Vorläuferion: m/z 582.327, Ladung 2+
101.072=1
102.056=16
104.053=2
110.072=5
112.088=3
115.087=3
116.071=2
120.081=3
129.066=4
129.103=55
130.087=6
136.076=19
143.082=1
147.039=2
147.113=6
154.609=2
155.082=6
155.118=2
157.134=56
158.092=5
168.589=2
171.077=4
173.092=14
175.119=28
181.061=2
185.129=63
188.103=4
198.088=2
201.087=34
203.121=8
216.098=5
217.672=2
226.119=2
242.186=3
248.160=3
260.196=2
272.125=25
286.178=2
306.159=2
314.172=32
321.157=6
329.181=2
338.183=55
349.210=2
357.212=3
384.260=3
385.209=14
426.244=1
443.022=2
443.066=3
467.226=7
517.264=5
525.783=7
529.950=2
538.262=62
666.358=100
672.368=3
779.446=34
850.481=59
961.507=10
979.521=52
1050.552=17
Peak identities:
imm(E): 102.056
imm(R-NH3): 112.088
imm(Y): 136.076
a2: 157.134
y1-NH3: 158.092
int AE-CO: 173.092
y1: 175.119
b2: 185.129
int AE: 201.087
int IK: 242.186
int AEA: 272.125
a3: 286.178
b3: 314.172
y2-NH3: 321.157
int KAE: 329.181
y2: 338.183
a4: 357.212
int AIKA: 384.260
b4: 385.209
y3: 467.226
y9²⁺: 525.783
y4: 538.262
y5: 666.358
y6: 779.446
y7: 850.481
y8-H2O: 961.507
y8: 979.521
y9: 1050.552
Sequences that fit: {"LAEAIKAEYR": "99%"}
Modifications: none
Elemental formula: C52H86N14O16
Intensity explained: 83%
Neutral mass: 1162.639 Da

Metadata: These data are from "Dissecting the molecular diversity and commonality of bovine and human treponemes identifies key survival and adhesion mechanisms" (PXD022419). The proteins were cleaved with trypsin. The mass spectrometer used for acquisition was Q Exactive.